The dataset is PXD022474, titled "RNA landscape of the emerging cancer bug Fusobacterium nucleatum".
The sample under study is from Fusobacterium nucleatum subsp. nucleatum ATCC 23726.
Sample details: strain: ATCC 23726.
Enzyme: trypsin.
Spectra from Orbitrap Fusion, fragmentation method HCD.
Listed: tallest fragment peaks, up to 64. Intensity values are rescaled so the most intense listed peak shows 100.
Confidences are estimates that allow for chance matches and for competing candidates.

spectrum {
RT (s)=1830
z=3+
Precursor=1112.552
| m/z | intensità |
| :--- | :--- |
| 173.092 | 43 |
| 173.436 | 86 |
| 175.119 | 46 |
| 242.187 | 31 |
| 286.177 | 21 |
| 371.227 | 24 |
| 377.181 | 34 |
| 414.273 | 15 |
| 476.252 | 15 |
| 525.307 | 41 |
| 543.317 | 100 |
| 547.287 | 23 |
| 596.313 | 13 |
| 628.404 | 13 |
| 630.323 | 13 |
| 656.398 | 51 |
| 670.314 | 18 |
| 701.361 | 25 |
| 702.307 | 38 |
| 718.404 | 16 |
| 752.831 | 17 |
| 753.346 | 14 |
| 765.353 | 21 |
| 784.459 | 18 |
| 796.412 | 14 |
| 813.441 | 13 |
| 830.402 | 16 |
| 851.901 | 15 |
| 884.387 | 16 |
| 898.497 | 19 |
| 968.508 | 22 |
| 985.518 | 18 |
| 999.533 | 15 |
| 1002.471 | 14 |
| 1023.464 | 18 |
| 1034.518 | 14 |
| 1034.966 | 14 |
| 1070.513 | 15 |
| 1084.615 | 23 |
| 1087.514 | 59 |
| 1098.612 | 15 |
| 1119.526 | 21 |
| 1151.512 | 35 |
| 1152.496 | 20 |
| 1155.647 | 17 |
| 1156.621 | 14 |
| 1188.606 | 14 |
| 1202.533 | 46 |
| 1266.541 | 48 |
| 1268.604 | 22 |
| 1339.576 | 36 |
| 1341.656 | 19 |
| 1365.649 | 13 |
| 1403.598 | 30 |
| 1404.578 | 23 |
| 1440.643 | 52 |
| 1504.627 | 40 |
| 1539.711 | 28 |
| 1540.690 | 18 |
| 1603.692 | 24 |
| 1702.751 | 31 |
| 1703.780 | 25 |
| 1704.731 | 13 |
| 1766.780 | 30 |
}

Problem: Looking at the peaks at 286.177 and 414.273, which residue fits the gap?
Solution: The residue mass of lysine (K) is 128.095, which matches the gap of 128.096.

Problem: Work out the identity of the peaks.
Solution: y1 (175.119), y3 (377.181), y4 (476.252), y5 (547.287), y7 (765.353), y9 (1023.464), y10 (1151.512), y11 (1266.541), y12 (1403.598), y12^2 (702.307), y13 (1504.627), y13^2 (752.831), y14 (1603.692), y15 (1766.780), y20^2 (1119.526), b2 (173.092), b3 (286.177), b4 (414.273), b5 (543.317), b6 (656.398), b7 (784.459), b8 (898.497), b9 (985.518), b10 (1098.612), b11 (1155.647), y6-CH4SO (630.323), y7-CH4SO (701.361), y8-CH4SO (830.402), y10-CH4SO (1087.514), y11-CH4SO (1202.533), y13-CH4SO (1440.643), y14-CH4SO (1539.711), b5-H2O (525.307), b9-NH3 (968.508), a6 (628.404), internal IK (242.187)

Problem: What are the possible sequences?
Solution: TAIKEIQNSIGITTVYVTHDQEEAM[+15.9949]AVSDR
Est. probability: 0.99